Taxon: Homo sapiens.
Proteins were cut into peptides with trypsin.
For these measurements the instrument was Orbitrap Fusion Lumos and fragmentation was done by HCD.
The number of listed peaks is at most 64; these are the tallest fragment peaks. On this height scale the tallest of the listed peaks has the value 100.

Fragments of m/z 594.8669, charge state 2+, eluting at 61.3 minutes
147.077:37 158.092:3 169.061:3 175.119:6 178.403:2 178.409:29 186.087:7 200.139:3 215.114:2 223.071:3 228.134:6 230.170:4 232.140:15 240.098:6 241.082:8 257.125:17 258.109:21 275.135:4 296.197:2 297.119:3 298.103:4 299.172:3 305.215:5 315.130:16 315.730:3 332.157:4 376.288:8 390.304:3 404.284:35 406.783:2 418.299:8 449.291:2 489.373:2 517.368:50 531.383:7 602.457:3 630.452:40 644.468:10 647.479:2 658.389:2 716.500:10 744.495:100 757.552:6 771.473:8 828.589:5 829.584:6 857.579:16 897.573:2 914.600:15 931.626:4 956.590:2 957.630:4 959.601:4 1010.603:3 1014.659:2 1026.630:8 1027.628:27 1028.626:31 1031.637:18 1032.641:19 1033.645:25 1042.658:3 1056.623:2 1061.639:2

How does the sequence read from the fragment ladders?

Taking the precursor at m/z 594.8669 with its charge of 2+, we get a neutral mass of 1187.719 Da.

From a start of water plus a proton (19.018), the y ions read from the C-terminal end:
y1 147.077: +128.059 = Q
y2 275.135: +128.058 = Q
y3 332.157: +57.022 = G
What is left from the last y ion to MH+: 856.57 = residues left unassigned

b ions: N-terminus first, starting mass one proton (1.007):
b1 404.284: +403.277 = V with the terminal +304.21
b2 517.368: +113.084 = L/I
b3 630.452: +113.084 = L/I
b4 744.495: +114.043 = N
b5 857.579: +113.084 = L/I
b6 914.600: +57.021 = G
b7 1042.658: +128.058 = Q
What remains between the final b ion and the whole peptide (MH+, less water)? 128.06 = Q

The match is (+304.21)-VLLNIGQQ (calculated mass 1187.720 Da). The masses do not tell L from I, so that choice is not read from the ladders.

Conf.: very high, 99%
Assigned peaks: 147.077 [y(1)], 275.135 [y(2)], 332.157 [y(3)], 404.284 [b(1)], 517.368 [b(2)], 630.452 [b(3)], 744.495 [b(4)], 857.579 [b(5)], 914.600 [b(6)], 1042.658 [b(7)], 257.125 [y(2)-H2O], 258.109 [y(2)-NH3], 315.130 [y(3)-NH3], 897.573 [b(6)-NH3], 376.288 [a(1)], 489.373 [a(2)], 602.457 [a(3)], 716.500 [a(4)], 829.584 [a(5)], 1014.659 [a(7)], 158.092 [internal GQ-CO], 186.087 [internal GQ], 200.139 [internal LN-CO], 228.134 [internal LN], 299.172 [internal IGQ], 305.215 [cleaved tag]